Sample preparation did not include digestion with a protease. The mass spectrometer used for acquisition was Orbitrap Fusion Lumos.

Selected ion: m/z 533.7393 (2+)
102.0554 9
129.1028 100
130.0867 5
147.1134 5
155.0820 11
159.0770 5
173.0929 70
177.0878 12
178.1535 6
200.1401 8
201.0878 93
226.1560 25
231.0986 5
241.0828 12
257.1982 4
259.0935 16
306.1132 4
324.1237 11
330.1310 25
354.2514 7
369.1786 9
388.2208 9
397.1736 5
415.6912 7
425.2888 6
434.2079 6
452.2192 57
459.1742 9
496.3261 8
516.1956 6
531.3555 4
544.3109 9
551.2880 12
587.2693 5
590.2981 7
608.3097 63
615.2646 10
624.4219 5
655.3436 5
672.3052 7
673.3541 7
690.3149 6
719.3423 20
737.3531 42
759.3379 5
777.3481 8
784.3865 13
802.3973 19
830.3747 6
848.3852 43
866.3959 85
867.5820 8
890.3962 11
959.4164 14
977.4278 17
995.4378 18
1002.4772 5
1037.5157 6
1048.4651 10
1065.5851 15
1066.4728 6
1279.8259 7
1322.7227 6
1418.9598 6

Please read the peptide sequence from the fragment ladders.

The precursor at m/z 533.7393 with charge 2+ has a neutral mass of 1065.464 Da.

y-ion series, C-terminus onward, starting at 19.018 (water plus a proton):
y2 177.0878: +158.0700 = perhaps A + S, or G + T (order unknown)
y3 324.1237: +147.0359 = M(+15.99)
y4 452.2192: +128.0955 = K
y5 551.2880: +99.0688 = V
y6 608.3097: +57.0217 = G
y7 737.3531: +129.0434 = E
y8 866.3959: +129.0428 = E
y9 995.4378: +129.0419 = E
From the last y ion to the whole peptide (MH+): 71.03 = A

b series, reading in from the N-terminus, initial value a proton (1.007):
b2 201.0878: +200.0805 = perhaps A + E, or C + P (order unknown)
b3 330.1310: +129.0432 = E
b4 459.1742: +129.0432 = E
b5 516.1956: +57.0214 = G
b6 615.2646: +99.0690 = V
b8 890.3962: +275.1316 = perhaps F + Q, or K + M(+15.99) (order unknown)
b9 977.4278: +87.0316 = S
What is left from the last b ion to MH+ less water: 71.03 = A

Assigned peptide AEEEGVKM(ox)SA, theoretical mass 1065.465 Da.

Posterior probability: 99%
Fragment annotation: 177.0878 = y2 | 324.1237 = y3 | 452.2192 = y4 | 551.2880 = y5 | 608.3097 = y6 | 737.3531 = y7 | 369.1786 = y7 2+ | 866.3959 = y8 | 995.4378 = y9 | 201.0878 = b2 | 330.1310 = b3 | 459.1742 = b4 | 516.1956 = b5 | 615.2646 = b6 | 890.3962 = b8 | 977.4278 = b9 | 159.0770 = y2-H2O | 306.1132 = y3-H2O | 388.2208 = y4-CH4SO | 434.2079 = y4-H2O | 544.3109 = y6-CH4SO | 590.2981 = y6-H2O | 673.3541 = y7-CH4SO | 719.3423 = y7-H2O | 802.3973 = y8-CH4SO | 848.3852 = y8-H2O | 959.4164 = b9-H2O | 173.0929 = a2 | 587.2693 = a6 | 1066.4728 = prec | 231.0986 = internal EE-CO | 241.0828 = internal EE-H2O | 259.0935 = internal EE | 102.0554 = Imm-E